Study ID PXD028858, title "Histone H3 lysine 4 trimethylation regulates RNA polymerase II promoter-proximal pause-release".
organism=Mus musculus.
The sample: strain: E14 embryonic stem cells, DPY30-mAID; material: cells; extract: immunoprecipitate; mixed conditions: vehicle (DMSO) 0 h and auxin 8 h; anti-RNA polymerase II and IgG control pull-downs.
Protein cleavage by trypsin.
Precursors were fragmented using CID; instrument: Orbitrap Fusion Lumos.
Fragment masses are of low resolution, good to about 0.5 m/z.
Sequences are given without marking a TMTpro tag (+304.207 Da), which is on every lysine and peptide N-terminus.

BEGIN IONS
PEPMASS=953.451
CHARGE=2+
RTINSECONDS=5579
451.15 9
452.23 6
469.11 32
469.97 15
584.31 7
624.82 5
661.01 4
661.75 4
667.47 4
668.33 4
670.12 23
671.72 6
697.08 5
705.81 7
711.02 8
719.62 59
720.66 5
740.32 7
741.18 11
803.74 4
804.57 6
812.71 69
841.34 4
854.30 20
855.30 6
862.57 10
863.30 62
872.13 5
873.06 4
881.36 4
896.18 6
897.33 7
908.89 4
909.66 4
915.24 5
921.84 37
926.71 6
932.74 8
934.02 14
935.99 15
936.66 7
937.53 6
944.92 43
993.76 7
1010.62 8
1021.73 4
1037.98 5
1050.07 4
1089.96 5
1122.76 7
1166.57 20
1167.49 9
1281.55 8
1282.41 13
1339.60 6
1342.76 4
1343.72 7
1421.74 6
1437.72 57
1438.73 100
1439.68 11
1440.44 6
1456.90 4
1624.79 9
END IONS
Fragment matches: y3 469.11, y6 740.32, b3 667.47, b8 1166.57, b9 1281.55, b11 1437.72, y3-H2O 451.15, prec-H2O++ 944.92, b8 isotope 1167.49
Peptide matches:
* QYANDNGVDGVWTY (fair, 80%)
* another sequence or form (speculative, 20%)
Neutral mass: 1904.887 Da